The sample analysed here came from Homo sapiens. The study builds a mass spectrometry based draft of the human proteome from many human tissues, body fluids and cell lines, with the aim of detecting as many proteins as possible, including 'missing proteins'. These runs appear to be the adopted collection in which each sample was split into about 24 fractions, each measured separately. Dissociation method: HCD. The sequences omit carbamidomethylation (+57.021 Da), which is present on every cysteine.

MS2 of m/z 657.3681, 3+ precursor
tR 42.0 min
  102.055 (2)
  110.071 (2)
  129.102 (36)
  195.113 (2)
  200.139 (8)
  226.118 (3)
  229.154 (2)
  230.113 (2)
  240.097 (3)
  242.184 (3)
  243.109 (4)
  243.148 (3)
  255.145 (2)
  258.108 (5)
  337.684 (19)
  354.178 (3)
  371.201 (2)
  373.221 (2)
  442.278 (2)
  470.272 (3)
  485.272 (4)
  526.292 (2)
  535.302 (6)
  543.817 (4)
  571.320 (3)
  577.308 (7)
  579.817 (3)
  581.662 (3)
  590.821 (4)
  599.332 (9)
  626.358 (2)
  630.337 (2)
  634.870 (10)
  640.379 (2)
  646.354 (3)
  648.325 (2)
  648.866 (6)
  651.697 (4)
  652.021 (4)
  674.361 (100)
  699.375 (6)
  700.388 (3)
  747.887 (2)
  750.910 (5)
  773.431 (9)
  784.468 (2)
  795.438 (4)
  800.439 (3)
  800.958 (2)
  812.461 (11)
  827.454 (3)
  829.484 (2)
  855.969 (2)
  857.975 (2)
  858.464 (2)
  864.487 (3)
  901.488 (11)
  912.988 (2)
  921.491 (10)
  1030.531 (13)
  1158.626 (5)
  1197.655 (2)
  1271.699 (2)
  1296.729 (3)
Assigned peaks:
- y3 +TPR, 373.22
- y5 +GF, 577.31
- y6 +P, 674.36
- y6(2+), 337.68
- y7 +V, 773.43
- y8 +Q, 901.49
- y9 +E, 1030.53
- y10 +K, 1158.63
- y10(2+), 579.82
- y11 +L, 1271.70
- y12(2+) +Q, 700.39
- y13(2+) +T, 750.91
- y14(2+) +V, 800.44
- y16(2+) +NQ, 921.49
- b2 +KN, 243.15
- b3 +Q, 371.20
- b4 +V, 470.27
- b5 +T, 571.32
- b6 +Q, 699.38
- b7 +L, 812.46
- b9(2+) +KE, 535.30
- b10 +Q, 1197.66
- b10(2+), 599.33
- b11 +V, 1296.73
- b11(2+), 648.87
- y2-17, 255.15
- y15-17(2+), 855.97
- y16-17(2+), 912.99
- b2-17, 226.12
- b3-17, 354.18
- b7-17, 795.44
- b9-18(2+), 526.29
- b10-17(2+), 590.82
- a4, 442.28
- a7, 784.47
- parent-17(3+), 651.70
- internal TQ, 230.11
- internal EQ-18, 240.10
- internal LK, 242.18
- internal NQ, 243.11
- internal EQ, 258.11
- internal KEQV, 485.27
- imm(E), 102.06
Proposed peptide: KNQVTQLKEQVPGFTPR
Certainty: 90%
Chemical formula: C87H144N26O26; Calculated mass: 1969.0745 Da; Precursor mass error: +4.0 ppm; Explained intensity: 75%; Source protein: C-1-tetrahydrofolate synthase, cytoplasmic (MTHFD1, P11586); Protein positions: 21-37; Species: Homo sapiens; Measured neutral mass: 1969.082 Da; Order not fixed by the main ion series: G13-F14, T15-R17